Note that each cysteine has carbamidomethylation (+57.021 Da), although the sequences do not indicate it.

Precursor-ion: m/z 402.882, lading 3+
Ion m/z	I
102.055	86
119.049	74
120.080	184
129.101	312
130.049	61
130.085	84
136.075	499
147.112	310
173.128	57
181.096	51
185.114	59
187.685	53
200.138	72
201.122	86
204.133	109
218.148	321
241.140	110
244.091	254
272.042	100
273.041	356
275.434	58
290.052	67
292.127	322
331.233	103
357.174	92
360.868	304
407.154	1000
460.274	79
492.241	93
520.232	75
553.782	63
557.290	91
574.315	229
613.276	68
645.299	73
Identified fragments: 407.15 -> b3 | 136.08 -> imm. Y | 292.13 -> b2 | 218.15 -> y2 | 129.10 -> y1-H2O | 147.11 -> y1 | 244.09 -> internal QD | 574.32 -> y5 | 331.23 -> y3 | 492.24 -> a4 | 357.17 -> internal QDI | 557.29 -> y5-NH3 | 102.06 -> imm. E | 201.12 -> y2-NH3 | 130.09 -> y1-NH3 | 460.27 -> y4 | 520.23 -> b4 | 200.14 -> y2-H2O
Proposed sequence: YQDILNEIAK (99%)
Chemical formula: C54H87N13O18
Calculated mass: 1205.6292 Da
Share of listed intensity explained: 69%
Measured neutral mass: 1205.624 Da

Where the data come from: The sample under study is from Homo sapiens. Experimental condition: material: colorectal tissue, microdissected cells (FFPE); clinical group: adenoma. Proteins were cut into peptides with trypsin. The peptide ions were fragmented by HCD.